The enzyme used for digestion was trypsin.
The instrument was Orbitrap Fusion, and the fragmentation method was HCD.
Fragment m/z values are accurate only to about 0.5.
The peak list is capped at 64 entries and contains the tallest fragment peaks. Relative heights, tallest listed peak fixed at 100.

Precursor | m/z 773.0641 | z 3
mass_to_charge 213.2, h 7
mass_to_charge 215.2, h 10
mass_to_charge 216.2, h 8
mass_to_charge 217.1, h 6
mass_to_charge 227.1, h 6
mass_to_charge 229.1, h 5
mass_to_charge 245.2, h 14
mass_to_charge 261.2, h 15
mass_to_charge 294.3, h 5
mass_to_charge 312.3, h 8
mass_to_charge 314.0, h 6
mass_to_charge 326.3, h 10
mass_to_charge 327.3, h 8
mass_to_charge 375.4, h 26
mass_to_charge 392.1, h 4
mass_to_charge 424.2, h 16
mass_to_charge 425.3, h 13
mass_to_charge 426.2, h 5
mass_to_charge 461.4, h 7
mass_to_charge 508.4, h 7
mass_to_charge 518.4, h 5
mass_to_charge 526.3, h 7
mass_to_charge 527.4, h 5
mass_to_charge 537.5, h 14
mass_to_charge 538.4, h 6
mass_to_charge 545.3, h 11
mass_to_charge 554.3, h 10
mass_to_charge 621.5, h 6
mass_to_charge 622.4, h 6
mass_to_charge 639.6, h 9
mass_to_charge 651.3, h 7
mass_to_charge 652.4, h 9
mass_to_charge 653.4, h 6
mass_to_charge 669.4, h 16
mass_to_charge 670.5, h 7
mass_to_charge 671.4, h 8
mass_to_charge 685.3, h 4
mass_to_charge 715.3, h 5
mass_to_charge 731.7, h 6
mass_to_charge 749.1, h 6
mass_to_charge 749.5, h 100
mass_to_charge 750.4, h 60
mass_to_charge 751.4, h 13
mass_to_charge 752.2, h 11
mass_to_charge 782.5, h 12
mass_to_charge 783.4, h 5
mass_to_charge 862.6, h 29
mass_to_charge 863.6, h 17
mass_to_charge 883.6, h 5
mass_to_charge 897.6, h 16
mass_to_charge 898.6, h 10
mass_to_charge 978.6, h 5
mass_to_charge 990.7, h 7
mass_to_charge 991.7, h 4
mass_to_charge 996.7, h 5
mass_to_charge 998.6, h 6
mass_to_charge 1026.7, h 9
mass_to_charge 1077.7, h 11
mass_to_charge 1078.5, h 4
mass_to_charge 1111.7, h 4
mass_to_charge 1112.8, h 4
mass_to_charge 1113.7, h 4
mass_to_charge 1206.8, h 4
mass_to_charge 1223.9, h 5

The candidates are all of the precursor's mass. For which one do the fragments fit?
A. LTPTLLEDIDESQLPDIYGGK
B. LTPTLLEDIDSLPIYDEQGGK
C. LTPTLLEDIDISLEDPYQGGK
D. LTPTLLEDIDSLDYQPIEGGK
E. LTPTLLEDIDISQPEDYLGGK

Candidate A: LTPTLLEDIDESQLPDIYGGK. Matched b and y ions: 18 for A, 10 for B, 9 for C, 9 for D and 12 for E.

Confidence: almost certain
Assigned peaks: 215.2 = b2; 261.2 = y3; 294.3 = b3-H2O; 312.3 = b3; 375.4 = y7^2; 424.2 = y4; 508.4 = b5-H2O; 526.3 = b5; 537.5 = y5; 538.4 = y5 13C; 621.5 = b6-H2O; 639.6 = b6; 652.4 = y6; 749.5 = y7; 750.4 = y7 13C; 862.6 = y8; 863.6 = y8 13C; 883.6 = b8; 978.6 = b9-H2O; 990.7 = y9; 991.7 = y9 13C; 996.7 = b9; 1077.7 = y10; 1078.5 = y10 13C; 1111.7 = b10; 1206.8 = y11